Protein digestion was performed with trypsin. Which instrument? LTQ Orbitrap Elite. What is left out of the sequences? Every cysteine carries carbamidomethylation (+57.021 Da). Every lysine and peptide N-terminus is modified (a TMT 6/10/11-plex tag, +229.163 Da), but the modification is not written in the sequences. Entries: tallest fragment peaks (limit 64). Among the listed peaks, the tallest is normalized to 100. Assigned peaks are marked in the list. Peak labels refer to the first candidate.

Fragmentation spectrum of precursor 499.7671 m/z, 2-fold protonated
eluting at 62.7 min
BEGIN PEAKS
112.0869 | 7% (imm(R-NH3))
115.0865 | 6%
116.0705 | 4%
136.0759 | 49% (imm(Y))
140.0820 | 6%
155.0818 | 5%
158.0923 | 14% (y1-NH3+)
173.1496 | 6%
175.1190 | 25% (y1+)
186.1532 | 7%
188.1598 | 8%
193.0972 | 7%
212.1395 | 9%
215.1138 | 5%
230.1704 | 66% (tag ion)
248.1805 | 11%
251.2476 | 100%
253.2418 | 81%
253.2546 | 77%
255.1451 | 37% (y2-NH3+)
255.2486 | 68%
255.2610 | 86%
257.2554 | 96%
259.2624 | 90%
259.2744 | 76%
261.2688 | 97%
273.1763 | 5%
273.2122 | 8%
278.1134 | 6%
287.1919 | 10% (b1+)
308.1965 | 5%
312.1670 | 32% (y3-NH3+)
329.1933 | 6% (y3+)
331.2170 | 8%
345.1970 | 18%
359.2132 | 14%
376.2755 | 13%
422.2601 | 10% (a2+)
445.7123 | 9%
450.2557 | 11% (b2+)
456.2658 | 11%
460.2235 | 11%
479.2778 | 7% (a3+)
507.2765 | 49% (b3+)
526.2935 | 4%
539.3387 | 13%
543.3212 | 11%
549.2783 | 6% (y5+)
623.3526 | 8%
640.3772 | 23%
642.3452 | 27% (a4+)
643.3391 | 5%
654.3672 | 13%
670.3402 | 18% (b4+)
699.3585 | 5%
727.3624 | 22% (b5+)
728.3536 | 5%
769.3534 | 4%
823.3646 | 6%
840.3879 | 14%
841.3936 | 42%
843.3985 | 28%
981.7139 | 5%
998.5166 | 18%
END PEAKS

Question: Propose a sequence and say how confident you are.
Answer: GYGYGPR
Estimated confidence: almost certain

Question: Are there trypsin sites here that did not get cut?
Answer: No.

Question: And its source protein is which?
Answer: Epidermal growth factor receptor kinase substrate 8 (MGAL_10B049922, A0A8B6GM96), residues 24 to 30.

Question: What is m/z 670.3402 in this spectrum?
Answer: Peak at m/z 670.3402, assigned b4+: the first 4 residues (GYGY), charge 1+.

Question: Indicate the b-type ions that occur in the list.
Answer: b1, b2, b3, b4 and b5.